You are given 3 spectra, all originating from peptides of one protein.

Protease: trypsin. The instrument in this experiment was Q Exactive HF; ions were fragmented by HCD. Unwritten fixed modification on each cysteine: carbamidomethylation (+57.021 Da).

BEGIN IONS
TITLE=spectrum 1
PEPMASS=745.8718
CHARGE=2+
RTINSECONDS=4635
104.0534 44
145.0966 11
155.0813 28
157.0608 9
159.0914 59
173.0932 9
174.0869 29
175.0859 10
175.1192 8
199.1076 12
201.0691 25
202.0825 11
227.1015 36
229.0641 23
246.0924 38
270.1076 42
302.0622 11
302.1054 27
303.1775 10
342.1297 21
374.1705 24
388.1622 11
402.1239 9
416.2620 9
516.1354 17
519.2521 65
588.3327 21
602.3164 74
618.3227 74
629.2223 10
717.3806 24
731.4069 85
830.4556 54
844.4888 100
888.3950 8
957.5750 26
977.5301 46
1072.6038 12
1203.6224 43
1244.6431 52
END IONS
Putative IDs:
#1 ATDPEFLEAQIEK, probability 99%
Fragment annotation: y10++ 602.3164, y7+ 830.4556, y8+ 977.5301, y10+ 1203.6224, b3-H2O+ 270.1076, b2-H2O+ 155.0813, y6+ 717.3806, internal-PEF 374.1705, internal-DPE 342.1297, y5+ 588.3327, a2+ 145.0966, b2+ 173.0932
Likely also present: MNDGDILLVENTR, 2+, precursor 745.37. Ions: y1+ 175.1192, b2+ 246.0924, y4+ 519.2521, y5+ 618.3227, y6+ 731.4069, y7+ 844.4888, y8+ 957.5750, y9+ 1072.6038, y11+ 1244.6431

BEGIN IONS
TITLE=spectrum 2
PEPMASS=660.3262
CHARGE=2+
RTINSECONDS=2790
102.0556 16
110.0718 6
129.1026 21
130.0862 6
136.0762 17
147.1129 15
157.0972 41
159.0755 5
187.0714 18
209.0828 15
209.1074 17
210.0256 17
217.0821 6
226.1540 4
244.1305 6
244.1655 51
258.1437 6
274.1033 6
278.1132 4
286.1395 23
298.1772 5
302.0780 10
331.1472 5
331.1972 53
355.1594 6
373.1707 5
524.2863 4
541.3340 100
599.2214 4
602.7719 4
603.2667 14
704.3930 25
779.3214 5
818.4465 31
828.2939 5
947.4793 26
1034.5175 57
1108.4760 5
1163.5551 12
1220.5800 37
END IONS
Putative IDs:
#1 VGESENYPISPK, probability 99%
Fragment annotation: y5+ 541.3340, y9+ 1034.5175, y3+ 331.1972, y2+ 244.1655, b2+ 157.0972, y11+ 1220.5800, y7+ 818.4465, y8+ 947.4793, y6+ 704.3930, b3+ 286.1395, a2+ 129.1026, internal-GE 187.0714, Y immonium 136.0762, E immonium 102.0556, y1+ 147.1129, y10+ 1163.5551, internal-GES 274.1033, y1-NH3+ 130.0862, internal-ES 217.0821, a3+ 258.1437, b4-H2O+ 355.1594, b4+ 373.1707, internal-PIS 298.1772, internal-GE-CO 159.0755, b7+ 779.3214, internal-NY 278.1132, y2-H2O+ 226.1540

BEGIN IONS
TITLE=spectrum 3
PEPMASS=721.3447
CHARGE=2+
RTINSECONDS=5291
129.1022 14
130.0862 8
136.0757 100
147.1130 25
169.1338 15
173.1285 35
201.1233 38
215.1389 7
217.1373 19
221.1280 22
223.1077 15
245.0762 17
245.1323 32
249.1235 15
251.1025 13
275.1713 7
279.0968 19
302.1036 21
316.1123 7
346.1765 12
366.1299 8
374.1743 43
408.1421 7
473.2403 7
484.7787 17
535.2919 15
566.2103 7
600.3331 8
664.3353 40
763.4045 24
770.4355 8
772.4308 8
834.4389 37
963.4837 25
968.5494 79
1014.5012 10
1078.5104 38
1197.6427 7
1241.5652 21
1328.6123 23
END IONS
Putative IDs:
#1 ISYDEAVEM(ox)LQK, probability 99%
Fragment annotation: Y immonium 136.0757, y5+ 664.3353, y9+ 1078.5104, b2+ 201.1233, y7+ 834.4389, a2+ 173.1285, y1+ 147.1130, y8+ 963.4837, y6+ 763.4045, y11+ 1328.6123, y10+ 1241.5652, internal-YD 279.0968, internal-DE 245.0762, y4+ 535.2919, internal-SY-CO 223.1077, y1-H2O+ 129.1022, internal-SY 251.1025, b3-H2O+ 346.1765, y5-CH4SO+ 600.3331, y1-NH3+ 130.0862, internal-SYD 366.1299, internal-DEA 316.1123, y2+ 275.1713, internal-YDE 408.1421, y8-H2O++ 473.2403

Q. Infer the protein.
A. Asparagine--tRNA ligase (asnS, A0A3Q8CXE5, Liquorilactobacillus hordei).

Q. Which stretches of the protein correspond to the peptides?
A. VGESENYPISPK (96-107), ISYDEAVEMLQK (279-290), ATDPEFLEAQIEK (364-376).

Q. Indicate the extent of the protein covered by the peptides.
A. Sequence coverage is 9% (37 of 433 residues).